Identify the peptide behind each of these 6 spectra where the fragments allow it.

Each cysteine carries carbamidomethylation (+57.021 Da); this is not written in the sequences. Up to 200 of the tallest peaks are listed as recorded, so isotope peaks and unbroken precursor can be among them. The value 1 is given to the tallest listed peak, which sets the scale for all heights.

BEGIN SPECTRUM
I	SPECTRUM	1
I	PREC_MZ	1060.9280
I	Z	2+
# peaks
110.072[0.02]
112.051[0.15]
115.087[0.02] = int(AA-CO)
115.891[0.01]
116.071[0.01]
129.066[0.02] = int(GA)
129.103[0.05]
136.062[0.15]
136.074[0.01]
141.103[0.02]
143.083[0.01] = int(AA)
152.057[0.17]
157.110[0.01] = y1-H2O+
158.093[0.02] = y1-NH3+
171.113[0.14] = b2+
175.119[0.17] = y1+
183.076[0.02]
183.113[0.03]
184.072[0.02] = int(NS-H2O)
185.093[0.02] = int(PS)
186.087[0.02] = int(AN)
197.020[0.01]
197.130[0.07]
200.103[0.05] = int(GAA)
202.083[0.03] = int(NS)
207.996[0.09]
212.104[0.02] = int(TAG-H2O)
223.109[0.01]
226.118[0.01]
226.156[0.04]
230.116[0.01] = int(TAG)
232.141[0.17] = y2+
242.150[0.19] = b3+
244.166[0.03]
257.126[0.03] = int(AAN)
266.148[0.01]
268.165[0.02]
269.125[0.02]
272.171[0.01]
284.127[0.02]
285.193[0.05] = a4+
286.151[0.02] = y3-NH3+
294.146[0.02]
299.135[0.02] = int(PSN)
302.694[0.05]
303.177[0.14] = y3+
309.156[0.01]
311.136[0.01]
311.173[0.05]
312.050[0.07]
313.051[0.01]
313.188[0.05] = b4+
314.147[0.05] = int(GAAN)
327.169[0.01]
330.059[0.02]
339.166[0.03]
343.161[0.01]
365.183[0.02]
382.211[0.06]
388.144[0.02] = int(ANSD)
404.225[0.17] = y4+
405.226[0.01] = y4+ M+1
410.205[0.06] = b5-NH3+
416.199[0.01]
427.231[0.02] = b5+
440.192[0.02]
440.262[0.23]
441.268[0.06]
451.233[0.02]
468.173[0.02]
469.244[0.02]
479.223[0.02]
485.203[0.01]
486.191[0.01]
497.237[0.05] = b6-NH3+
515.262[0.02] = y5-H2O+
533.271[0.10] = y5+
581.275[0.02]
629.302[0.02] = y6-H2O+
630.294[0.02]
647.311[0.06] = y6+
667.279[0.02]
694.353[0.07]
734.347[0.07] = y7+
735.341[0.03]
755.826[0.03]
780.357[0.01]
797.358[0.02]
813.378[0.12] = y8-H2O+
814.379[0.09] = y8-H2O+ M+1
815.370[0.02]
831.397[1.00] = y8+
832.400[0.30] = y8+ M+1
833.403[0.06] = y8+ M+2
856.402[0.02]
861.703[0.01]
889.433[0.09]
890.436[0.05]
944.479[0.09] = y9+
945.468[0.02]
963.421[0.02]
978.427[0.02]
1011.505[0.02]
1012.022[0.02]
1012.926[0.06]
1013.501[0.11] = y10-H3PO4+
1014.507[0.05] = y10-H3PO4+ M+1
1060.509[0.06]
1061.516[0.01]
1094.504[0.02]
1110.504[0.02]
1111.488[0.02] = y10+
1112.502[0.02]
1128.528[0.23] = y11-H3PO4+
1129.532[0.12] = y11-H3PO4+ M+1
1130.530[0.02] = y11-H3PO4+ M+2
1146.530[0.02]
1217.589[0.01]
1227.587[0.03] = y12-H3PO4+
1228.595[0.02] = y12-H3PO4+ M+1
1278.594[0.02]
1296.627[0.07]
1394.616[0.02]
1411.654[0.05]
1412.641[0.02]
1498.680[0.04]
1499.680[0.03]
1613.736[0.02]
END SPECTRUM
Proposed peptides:
#1 LGAANSDS(ph)VDS(ph)LPSNETAGR 0.85
#2 LGAANS(ph)DSVDS(ph)LPSNETAGR 0.10
The doubt is over which residue is modified.
Modified residues: phosphorylation on S8 and phosphorylation on S11
Molecular formula: C78H131N25O40P2
Taxon: Neurospora crassa

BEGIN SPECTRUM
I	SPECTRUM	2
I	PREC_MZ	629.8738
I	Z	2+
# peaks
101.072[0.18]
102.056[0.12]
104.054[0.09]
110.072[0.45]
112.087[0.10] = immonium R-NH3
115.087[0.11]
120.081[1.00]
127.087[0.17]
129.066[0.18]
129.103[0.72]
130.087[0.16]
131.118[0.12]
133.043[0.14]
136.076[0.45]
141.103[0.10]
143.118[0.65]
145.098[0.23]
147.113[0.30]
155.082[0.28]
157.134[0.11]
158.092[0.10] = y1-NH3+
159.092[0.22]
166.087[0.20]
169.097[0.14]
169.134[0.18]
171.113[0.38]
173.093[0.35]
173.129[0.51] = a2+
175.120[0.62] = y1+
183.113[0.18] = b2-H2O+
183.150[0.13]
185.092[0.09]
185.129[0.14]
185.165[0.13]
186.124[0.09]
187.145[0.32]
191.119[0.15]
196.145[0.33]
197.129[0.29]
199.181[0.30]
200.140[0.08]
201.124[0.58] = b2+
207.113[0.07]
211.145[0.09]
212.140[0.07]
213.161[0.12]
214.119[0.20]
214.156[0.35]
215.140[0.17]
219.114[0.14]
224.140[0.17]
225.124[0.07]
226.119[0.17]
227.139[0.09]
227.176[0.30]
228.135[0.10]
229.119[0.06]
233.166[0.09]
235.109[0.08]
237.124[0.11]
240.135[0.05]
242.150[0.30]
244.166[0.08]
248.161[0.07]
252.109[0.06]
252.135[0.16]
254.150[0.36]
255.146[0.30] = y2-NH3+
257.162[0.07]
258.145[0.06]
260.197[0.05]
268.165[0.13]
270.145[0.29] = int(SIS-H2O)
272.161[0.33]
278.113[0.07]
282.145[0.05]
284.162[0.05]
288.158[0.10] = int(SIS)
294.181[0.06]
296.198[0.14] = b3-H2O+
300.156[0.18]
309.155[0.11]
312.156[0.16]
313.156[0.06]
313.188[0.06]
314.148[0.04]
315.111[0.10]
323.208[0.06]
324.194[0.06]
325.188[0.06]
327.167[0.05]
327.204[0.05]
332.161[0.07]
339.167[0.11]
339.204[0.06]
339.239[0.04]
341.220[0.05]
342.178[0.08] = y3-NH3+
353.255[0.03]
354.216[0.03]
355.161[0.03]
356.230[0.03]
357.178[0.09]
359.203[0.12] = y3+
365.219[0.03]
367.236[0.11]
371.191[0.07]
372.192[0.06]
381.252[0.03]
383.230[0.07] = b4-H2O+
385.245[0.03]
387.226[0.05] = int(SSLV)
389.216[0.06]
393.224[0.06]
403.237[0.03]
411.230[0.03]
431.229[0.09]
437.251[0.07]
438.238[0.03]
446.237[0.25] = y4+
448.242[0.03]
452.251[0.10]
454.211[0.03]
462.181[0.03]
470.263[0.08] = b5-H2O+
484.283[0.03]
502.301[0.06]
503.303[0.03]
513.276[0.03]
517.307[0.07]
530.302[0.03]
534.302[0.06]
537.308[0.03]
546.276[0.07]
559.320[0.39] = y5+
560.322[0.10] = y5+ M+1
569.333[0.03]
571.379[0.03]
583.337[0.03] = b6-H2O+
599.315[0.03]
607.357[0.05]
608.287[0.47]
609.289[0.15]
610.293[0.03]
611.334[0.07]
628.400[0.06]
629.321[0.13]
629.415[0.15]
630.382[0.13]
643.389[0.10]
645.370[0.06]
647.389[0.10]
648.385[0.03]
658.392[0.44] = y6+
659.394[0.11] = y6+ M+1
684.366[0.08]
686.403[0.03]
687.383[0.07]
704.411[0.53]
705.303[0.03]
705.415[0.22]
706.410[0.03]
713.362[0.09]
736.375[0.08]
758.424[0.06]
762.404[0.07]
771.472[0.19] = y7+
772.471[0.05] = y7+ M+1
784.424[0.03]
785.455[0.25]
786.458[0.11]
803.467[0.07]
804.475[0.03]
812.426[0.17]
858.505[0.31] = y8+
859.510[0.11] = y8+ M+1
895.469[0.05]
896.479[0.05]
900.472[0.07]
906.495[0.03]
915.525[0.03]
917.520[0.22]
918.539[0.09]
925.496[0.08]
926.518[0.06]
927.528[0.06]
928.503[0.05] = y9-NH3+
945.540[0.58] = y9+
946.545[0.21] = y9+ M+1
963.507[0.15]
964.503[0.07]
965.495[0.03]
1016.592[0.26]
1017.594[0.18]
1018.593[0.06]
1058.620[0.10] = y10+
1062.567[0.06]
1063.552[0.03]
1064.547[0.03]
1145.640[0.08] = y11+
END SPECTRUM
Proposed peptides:
#1 LSISSLVISSPR 0.99
Modified residues: none
Molecular formula: C55H99N15O18
Taxon: Neurospora crassa

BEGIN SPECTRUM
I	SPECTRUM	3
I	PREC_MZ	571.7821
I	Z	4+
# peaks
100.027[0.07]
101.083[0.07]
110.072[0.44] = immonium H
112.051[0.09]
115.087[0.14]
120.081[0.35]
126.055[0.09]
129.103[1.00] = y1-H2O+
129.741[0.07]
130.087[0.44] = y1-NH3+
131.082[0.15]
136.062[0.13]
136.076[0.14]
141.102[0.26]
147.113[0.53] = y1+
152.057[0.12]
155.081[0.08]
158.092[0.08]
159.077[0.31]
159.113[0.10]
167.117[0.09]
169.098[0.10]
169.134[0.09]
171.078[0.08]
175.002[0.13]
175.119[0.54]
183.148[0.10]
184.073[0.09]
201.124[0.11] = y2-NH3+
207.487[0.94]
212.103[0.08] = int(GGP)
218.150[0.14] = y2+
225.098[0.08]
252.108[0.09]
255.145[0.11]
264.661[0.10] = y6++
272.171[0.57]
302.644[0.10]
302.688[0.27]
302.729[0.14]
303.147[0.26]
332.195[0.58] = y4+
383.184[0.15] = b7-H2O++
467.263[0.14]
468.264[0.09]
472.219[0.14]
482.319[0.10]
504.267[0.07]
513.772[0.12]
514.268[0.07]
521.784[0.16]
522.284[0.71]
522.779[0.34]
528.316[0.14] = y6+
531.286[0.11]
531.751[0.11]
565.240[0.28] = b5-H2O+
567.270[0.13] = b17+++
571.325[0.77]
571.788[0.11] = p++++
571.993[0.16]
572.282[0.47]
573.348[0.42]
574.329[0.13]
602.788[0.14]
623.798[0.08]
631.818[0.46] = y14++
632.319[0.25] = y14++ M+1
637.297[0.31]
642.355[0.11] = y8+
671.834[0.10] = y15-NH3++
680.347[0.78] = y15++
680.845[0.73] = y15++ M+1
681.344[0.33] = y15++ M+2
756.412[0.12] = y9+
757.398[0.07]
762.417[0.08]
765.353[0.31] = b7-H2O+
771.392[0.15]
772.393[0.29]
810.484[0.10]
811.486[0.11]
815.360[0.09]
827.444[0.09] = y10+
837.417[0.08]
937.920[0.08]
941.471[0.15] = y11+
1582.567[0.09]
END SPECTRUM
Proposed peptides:
#1 KSS(ph)VTISAAPPSHNANGGPVGGAK 0.45
#2 KS(ph)SVTISAAPPSHNANGGPVGGAK 0.35
#3 KSSVT(ph)ISAAPPSHNANGGPVGGAK 0.10
The doubt is over which residue is modified.
Taxon: Neurospora crassa

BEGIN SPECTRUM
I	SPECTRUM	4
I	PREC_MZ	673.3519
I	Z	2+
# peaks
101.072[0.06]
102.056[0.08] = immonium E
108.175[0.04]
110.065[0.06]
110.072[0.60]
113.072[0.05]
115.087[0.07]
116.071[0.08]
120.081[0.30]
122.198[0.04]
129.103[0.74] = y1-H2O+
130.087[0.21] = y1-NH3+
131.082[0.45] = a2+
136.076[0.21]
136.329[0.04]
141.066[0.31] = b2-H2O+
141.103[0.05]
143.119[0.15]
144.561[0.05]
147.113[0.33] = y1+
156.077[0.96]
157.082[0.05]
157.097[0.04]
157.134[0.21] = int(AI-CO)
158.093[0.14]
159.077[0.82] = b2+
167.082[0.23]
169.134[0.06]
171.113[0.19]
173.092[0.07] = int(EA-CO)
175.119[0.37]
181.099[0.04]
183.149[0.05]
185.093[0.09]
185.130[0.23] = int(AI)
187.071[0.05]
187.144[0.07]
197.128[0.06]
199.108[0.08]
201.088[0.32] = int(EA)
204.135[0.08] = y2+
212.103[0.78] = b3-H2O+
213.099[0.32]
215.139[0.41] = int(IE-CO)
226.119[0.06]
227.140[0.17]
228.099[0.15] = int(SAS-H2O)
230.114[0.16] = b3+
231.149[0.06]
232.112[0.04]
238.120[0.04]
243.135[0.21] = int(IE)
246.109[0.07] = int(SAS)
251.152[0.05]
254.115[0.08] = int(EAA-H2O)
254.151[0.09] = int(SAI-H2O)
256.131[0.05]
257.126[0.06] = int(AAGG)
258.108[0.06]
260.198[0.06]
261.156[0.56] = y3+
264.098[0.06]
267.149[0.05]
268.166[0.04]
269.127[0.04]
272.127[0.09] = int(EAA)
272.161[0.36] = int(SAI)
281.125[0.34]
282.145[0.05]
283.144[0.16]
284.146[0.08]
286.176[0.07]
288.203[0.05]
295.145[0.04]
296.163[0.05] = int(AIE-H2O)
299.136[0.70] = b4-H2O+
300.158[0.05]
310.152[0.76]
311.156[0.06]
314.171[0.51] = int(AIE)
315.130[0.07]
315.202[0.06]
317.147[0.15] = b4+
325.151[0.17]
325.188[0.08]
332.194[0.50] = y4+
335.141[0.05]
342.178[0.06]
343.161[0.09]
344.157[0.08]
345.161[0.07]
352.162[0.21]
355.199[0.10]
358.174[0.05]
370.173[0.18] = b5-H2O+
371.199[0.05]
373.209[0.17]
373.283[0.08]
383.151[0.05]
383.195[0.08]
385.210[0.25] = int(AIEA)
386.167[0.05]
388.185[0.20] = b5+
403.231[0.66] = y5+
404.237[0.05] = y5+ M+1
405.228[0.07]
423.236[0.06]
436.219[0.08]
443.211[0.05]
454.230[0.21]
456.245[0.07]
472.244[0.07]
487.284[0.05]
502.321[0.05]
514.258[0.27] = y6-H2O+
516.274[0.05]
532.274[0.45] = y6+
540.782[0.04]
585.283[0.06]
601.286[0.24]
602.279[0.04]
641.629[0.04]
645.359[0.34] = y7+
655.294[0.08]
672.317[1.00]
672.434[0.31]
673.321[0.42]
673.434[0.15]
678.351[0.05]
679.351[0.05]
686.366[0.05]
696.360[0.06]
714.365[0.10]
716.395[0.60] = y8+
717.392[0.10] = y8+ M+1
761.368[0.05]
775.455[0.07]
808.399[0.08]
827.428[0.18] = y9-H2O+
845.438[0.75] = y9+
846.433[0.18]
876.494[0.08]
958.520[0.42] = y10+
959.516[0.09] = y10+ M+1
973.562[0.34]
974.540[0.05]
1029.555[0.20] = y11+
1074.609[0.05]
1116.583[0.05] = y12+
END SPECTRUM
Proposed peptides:
#1 ASASAIEAIEAAGGK 0.99
Modified residues: none
Molecular formula: C56H96N16O22
Taxon: Neurospora crassa

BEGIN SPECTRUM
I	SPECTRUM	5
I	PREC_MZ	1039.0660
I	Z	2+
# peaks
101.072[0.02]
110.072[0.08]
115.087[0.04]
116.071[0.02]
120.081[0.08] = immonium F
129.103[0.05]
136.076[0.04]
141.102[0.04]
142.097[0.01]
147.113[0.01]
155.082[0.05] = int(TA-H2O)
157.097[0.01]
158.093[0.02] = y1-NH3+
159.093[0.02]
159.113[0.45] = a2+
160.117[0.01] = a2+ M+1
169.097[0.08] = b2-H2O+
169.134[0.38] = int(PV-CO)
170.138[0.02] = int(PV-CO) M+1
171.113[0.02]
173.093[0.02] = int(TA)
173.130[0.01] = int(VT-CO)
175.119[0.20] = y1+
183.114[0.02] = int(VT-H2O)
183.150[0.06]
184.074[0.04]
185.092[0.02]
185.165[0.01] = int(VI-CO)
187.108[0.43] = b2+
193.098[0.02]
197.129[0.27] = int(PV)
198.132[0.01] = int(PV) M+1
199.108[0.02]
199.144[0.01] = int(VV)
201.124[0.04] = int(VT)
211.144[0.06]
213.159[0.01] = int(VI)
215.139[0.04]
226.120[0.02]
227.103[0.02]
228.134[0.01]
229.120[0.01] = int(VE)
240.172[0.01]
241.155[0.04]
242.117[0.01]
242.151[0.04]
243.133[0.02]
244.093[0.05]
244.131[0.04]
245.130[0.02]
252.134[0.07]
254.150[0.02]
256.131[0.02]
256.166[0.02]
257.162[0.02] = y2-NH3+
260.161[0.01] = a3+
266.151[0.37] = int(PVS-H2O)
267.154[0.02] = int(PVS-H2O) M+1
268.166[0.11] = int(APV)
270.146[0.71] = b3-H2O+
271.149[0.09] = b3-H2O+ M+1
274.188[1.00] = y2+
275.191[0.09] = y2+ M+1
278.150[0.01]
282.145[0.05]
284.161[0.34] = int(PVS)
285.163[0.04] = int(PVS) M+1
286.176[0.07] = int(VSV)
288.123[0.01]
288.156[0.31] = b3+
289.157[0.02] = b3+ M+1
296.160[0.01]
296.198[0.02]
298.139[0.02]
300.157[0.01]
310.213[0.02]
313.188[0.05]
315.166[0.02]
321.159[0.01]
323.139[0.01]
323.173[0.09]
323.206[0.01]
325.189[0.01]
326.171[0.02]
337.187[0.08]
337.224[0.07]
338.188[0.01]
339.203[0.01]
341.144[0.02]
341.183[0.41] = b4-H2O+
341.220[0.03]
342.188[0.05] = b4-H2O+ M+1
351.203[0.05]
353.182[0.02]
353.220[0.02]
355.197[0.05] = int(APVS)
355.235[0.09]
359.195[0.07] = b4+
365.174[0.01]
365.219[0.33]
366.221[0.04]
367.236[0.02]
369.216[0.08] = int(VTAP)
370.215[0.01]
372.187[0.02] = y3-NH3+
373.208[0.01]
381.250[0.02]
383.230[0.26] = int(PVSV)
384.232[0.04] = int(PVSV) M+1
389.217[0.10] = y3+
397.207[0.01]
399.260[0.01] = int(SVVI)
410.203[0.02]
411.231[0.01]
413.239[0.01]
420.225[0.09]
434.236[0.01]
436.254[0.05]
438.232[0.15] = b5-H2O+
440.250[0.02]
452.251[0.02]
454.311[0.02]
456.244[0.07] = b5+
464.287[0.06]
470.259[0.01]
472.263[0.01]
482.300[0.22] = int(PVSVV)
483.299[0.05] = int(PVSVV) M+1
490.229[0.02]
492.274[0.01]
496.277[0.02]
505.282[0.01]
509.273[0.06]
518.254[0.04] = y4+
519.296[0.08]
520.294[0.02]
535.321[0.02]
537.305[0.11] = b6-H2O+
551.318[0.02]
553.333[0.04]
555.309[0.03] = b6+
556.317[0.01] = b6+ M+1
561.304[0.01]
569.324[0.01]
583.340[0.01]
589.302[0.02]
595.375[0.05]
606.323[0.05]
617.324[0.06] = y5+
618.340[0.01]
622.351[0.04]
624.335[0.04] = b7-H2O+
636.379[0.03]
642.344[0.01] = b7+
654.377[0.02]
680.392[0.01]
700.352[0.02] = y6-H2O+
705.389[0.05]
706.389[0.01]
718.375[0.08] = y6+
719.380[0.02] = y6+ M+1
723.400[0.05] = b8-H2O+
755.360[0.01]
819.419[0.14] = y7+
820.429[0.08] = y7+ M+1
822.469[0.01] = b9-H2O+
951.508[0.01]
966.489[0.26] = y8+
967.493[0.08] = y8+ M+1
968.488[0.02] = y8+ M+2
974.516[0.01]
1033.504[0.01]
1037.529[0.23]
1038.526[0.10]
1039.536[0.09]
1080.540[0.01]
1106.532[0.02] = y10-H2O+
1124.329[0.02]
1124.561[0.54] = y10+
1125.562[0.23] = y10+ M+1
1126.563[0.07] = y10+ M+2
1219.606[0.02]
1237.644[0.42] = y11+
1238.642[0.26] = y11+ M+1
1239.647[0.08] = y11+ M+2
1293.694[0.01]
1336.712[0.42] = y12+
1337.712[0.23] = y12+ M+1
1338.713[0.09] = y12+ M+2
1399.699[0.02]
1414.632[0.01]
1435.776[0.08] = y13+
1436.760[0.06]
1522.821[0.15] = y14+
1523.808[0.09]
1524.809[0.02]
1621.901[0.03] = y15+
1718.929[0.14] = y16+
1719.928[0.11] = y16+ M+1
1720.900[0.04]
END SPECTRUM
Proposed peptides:
#1 SVTAPVSVVISAFTTVEDVR 0.99
Modified residues: none
Molecular formula: C92H153N23O31
Taxon: Neurospora crassa

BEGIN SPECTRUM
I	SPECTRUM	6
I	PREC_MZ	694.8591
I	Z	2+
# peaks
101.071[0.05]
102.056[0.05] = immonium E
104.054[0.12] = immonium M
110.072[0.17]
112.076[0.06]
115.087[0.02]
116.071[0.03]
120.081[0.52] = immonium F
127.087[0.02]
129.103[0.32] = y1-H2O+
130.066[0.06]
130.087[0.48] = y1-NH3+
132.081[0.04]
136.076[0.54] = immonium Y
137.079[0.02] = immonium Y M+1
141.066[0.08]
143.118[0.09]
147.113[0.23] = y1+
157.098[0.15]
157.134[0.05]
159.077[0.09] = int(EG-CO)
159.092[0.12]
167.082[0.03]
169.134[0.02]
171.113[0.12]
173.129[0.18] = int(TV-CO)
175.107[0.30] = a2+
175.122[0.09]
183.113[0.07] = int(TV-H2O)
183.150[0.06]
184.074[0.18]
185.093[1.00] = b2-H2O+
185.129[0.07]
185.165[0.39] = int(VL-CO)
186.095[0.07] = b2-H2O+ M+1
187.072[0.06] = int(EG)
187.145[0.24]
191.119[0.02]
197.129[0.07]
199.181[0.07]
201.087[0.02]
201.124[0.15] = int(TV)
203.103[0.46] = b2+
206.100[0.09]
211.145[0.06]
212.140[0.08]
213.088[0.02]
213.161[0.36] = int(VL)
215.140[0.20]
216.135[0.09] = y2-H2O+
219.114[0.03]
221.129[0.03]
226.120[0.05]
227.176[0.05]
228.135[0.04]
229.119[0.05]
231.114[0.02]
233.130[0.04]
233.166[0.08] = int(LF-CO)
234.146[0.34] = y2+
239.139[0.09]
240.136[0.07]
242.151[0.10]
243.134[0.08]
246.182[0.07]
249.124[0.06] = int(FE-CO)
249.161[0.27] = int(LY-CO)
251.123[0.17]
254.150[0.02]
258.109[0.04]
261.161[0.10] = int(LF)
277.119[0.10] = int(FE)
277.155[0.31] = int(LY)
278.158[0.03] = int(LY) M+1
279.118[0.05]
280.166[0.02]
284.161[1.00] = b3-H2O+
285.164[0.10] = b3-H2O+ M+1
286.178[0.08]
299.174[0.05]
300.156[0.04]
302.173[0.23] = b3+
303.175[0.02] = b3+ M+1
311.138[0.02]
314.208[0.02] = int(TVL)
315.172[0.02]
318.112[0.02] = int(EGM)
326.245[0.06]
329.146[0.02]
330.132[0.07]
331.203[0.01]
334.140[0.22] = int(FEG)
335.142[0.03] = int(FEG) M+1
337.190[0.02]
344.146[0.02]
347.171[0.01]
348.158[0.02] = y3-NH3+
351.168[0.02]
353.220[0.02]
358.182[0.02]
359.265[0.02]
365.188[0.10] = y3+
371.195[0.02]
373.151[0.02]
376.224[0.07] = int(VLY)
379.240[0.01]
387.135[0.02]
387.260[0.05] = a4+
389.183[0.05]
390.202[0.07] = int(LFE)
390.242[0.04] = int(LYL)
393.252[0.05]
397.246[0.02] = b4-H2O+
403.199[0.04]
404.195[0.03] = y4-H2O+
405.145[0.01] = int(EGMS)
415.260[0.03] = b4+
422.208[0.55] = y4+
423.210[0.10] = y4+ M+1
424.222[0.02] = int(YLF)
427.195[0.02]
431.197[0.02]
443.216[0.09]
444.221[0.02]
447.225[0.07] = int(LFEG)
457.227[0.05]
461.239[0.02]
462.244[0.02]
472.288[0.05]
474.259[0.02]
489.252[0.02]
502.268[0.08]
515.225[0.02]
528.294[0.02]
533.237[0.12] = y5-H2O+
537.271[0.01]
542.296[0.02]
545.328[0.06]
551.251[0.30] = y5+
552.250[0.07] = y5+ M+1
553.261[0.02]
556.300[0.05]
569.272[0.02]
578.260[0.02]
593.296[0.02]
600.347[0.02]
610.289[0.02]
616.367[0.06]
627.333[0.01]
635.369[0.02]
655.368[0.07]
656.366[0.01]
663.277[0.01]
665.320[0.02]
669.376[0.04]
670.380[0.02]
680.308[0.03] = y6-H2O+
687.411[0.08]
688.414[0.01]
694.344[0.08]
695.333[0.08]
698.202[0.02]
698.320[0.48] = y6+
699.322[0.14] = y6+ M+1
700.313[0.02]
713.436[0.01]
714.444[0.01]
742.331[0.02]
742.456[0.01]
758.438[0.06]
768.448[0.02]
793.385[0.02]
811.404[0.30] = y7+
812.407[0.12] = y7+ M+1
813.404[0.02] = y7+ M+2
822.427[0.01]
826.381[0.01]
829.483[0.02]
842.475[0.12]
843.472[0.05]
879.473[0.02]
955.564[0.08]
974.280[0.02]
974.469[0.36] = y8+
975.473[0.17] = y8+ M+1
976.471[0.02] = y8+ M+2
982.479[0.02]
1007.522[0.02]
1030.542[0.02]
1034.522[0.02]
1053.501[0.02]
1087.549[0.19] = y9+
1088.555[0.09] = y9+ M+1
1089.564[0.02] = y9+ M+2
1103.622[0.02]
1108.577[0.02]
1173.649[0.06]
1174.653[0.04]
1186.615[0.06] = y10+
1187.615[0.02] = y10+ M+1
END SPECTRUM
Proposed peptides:
#1 TTVLYLFEGMSK 0.99
Modified residues: none
Molecular formula: C64H101N13O19S
Taxon: Neurospora crassa

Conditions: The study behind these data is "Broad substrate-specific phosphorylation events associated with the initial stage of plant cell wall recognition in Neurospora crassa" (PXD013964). organism=Neurospora crassa. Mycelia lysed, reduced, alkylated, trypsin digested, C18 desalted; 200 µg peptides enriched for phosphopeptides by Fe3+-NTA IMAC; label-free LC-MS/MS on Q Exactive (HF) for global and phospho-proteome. Enzyme used for proteolysis: trypsin.